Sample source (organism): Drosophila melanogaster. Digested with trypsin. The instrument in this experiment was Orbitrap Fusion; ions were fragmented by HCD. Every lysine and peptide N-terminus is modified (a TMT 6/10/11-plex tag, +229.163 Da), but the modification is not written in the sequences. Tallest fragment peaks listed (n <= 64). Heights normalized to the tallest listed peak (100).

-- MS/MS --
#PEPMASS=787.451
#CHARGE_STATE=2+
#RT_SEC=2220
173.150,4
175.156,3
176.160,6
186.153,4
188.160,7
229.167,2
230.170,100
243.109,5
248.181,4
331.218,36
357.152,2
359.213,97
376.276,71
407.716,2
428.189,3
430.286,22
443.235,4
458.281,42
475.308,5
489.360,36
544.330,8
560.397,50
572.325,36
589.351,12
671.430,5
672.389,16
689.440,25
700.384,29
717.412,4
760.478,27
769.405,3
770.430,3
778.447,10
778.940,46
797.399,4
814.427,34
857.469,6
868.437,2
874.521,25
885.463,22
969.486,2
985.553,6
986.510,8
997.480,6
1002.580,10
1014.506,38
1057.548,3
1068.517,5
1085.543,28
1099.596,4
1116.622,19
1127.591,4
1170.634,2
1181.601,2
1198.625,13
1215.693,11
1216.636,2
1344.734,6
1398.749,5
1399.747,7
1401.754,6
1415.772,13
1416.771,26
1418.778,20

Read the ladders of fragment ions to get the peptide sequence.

Given a precursor m/z of 787.451 and a charge of 2+, the neutral mass equals 1572.887 Da.

y fragments, read from the C-terminus, starting with one water and one proton (19.018):
y1 376.276: +357.258 = K(+229.16)
y2 489.360: +113.084 = L/I
y3 560.397: +71.037 = A
y4 689.440: +129.043 = E
y5 760.478: +71.038 = A
y6 874.521: +114.043 = N
y7 1002.580: +128.059 = Q
y8 1116.622: +114.042 = N
y9 1215.693: +99.071 = V
MH+ minus the last y ion: 358.20 = E with the terminal +229.16

b ladder (N-terminus first), start = proton (1.007):
b1 359.213: +358.206 = E with the terminal +229.16
b2 458.281: +99.068 = V
b3 572.325: +114.044 = N
b4 700.384: +128.059 = Q
b5 814.427: +114.043 = N
b6 885.463: +71.036 = A
b7 1014.506: +129.043 = E
b8 1085.543: +71.037 = A
b9 1198.625: +113.082 = L/I
What remains between the final b ion and the whole peptide (MH+, less water)? 357.26 = K(+229.16)

EVNQNAEALK matches; calculated mass 1572.888 Da. The steps do not tell L from I, so the letters chosen there are not shown by the ladders.

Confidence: confident, 99%
What each peak is:
* 230.170 = tag ion
* 243.109 = int. NQ
* 331.218 = a(1)
* 357.152 = int. NQN
* 359.213 = b(1)
* 376.276 = y(1)
* 428.189 = int. NQNA
* 430.286 = a(2)
* 458.281 = b(2)
* 489.360 = y(2)
* 544.330 = a(3)
* 560.397 = y(3)
* 572.325 = b(3)
* 671.430 = y(4)-H2O
* 672.389 = a(4)
* 689.440 = y(4)
* 700.384 = b(4)
* 760.478 = y(5)
* 778.447 = parent-H2O(2+)
* 778.940 = parent-NH3(2+)
* 797.399 = b(5)-NH3
* 814.427 = b(5)
* 857.469 = a(6)
* 868.437 = b(6)-NH3
* 874.521 = y(6)
* 885.463 = b(6)
* 985.553 = y(7)-NH3
* 986.510 = a(7)
* 997.480 = b(7)-NH3
* 1002.580 = y(7)
* 1014.506 = b(7)
* 1057.548 = a(8)
* 1068.517 = b(8)-NH3
* 1085.543 = b(8)
* 1099.596 = y(8)-NH3
* 1116.622 = y(8)
* 1170.634 = a(9)
* 1181.601 = b(9)-NH3
* 1198.625 = b(9)
* 1215.693 = y(9)